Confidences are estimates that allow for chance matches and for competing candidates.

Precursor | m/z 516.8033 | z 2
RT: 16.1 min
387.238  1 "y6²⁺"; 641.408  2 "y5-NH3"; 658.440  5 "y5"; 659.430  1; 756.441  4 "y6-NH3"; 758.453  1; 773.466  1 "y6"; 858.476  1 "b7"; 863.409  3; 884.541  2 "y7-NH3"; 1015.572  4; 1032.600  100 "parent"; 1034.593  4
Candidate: MKDLLRTR
Confidence: 0.90
Not ruled out: nothing close
Theoretical neutral mass: 1031.5910 Da | Mass error: +1.0 ppm | Matched intensity: 90% | Cleavages seen: 3 of 7 | From protein: Ferritin (SAMN05444388_109126, A0A1M5S586) | Protein positions: 1-8 | Neutral mass: 1031.592 Da | Stretches of unproven order: M1-K2, L4-T7

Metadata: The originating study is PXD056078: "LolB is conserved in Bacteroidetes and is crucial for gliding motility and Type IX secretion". Sample organism: Flavobacterium johnsoniae. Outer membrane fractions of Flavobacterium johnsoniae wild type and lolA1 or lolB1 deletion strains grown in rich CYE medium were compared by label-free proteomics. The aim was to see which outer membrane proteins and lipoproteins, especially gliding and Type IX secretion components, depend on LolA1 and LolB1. For digestion, trypsin was used. Run on timsTOF Pro.